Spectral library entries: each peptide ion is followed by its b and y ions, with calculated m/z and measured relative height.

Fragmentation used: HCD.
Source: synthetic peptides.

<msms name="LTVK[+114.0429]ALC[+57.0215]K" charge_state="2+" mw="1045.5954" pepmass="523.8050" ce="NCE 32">
<moz>147.113 215.139 307.143 367.205 416.739 420.228 467.263 491.265 556.345 627.382 733.403 740.466 832.471 900.497 933.519</moz>
<I>170 390 470 80 400 220 190 640 40 90 1000 50 970 30 600</I>
<ion>"y(1)" "b(2)" "y(2)" "y(5)²⁺" "y(6)²⁺" "y(3)" "y(7)²⁺" "y(4)" "b(4)" "b(5)" "y(5)" "b(6)" "y(6)" "b(7)" "y(7)"</ion>
</msms>

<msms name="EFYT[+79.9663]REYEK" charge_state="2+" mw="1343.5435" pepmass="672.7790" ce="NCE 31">
<moz>147.113 276.155 277.118 439.219 568.261 608.258 724.362 906.339 1068.440 1069.403 1198.445</moz>
<I>1000 300 320 270 80 60 160 90 80 70 140</I>
<ion>"y(1)" "y(2)" "b(2)" "y(3)" "y(4)" "y(8)²⁺" "y(5)" "b(6)" "y(7)" "b(7)" "b(8)"</ion>
</msms>

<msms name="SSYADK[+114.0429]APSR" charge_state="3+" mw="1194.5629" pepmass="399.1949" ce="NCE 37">
<moz>175.071 175.119 180.106 262.151 336.693 338.135 359.204 430.241 672.379 787.406 858.443</moz>
<I>120 300 80 140 10 30 1000 510 150 160 150</I>
<ion>"b(2)" "y(1)" "y(3)²⁺" "y(2)" "y(5)²⁺" "b(3)" "y(3)" "y(4)" "y(5)" "y(6)" "y(7)"</ion>
</msms>

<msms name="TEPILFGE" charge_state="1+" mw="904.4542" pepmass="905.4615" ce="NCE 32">
<moz>205.082 231.098 328.150 352.150 441.234 465.234 554.318 675.371 701.387</moz>
<I>190 690 740 250 570 230 400 1000 120</I>
<ion>"y(2)" "b(2)" "b(3)" "y(3)" "b(4)" "y(4)" "b(5)" "y(6)" "b(6)"</ion>
</msms>

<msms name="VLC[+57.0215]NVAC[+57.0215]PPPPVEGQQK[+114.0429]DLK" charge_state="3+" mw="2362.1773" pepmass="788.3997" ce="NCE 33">
<moz>147.113 213.160 260.197 373.190 375.224 487.233 586.302 628.336 657.339 676.862 725.388 745.420 773.915 817.370 930.500 1059.543 1158.611 1255.664 1352.717 1449.770 1546.822</moz>
<I>130 130 180 100 70 140 250 150 170 770 480 120 1000 280 230 240 90 500 470 210 120</I>
<ion>"y(1)" "b(2)" "y(2)" "b(3)" "y(3)" "b(4)" "b(5)" "y(10)²⁺" "b(6)" "y(11)²⁺" "y(12)²⁺" "y(5)" "y(13)²⁺" "b(7)" "y(7)" "y(8)" "y(9)" "y(10)" "y(11)" "y(12)" "y(13)"</ion>
</msms>

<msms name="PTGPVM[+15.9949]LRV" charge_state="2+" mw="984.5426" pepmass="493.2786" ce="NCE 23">
<moz>118.086 199.108 256.129 274.187 365.718 387.271 394.228 434.739 444.752 534.307 633.375 712.370 730.428 787.449 888.497</moz>
<I>130 420 80 20 90 30 250 70 160 50 20 10 190 1000 470</I>
<ion>"y(1)" "b(2)" "b(3)" "y(2)" "y(6)²⁺" "y(3)" "y(7)²⁺" "b(8)²⁺" "y(8)²⁺" "y(4)" "y(5)" "b(7)" "y(6)" "y(7)" "y(8)"</ion>
</msms>

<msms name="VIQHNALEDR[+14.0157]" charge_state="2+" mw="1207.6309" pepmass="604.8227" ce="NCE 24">
<moz>189.135 213.160 304.162 341.218 434.717 478.277 498.746 546.288 555.289 617.325 731.368 868.427 905.484 996.486 1020.511</moz>
<I>390 360 150 170 450 110 1000 150 210 200 620 930 150 600 130</I>
<ion>"y(1)" "b(2)" "y(2)" "b(3)" "y(7)²⁺" "b(4)" "y(8)²⁺" "y(4)" "y(9)²⁺" "y(5)" "y(6)" "y(7)" "b(8)" "y(8)" "b(9)"</ion>
</msms>

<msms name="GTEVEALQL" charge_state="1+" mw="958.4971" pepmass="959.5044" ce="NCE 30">
<moz>159.076 260.160 288.119 387.187 516.230 587.267 700.351</moz>
<I>177 765 894 553 329 1000 529</I>
<ion>"b(2)" "y(2)" "b(3)" "b(4)" "b(5)" "b(6)" "b(7)"</ion>
</msms>

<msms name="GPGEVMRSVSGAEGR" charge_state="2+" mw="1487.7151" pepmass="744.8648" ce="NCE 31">
<moz>155.081 175.119 212.103 232.140 341.146 440.214 489.242 525.261 574.796 576.274 639.317 667.828 675.342 716.354 727.356 762.374 814.388 913.456 1000.488 1057.510 1128.547 1257.589 1314.611</moz>
<I>98 293 73 1000 122 49 98 73 463 146 73 122 98 146 610 342 24 98 73 73 122 585 122</I>
<ion>"b(2)" "y(1)" "b(3)" "y(2)" "b(4)" "b(5)" "y(5)" "y(10)²⁺" "y(11)²⁺" "y(6)" "y(12)²⁺" "y(13)²⁺" "y(7)" "y(14)²⁺" "b(7)" "y(8)" "b(8)" "b(9)" "b(10)" "b(11)" "b(12)" "b(13)" "b(14)"</ion>
</msms>

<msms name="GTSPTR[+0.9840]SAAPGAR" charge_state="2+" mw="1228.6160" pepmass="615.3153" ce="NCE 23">
<moz>159.076 175.119 303.178 400.230 444.209 471.267 492.765 528.259 536.281 542.305 601.294 629.337 688.326 759.363 786.422 830.400 887.469 984.522 1071.554</moz>
<I>10 20 10 380 20 220 1000 40 420 110 40 270 10 20 40 60 20 60 10</I>
<ion>"b(2)" "y(1)" "y(3)" "y(4)" "b(5)" "y(5)" "y(10)²⁺" "b(12)²⁺" "y(11)²⁺" "y(6)" "b(6)" "y(7)" "b(7)" "b(8)" "y(8)" "b(9)" "y(9)" "y(10)" "y(11)"</ion>
</msms>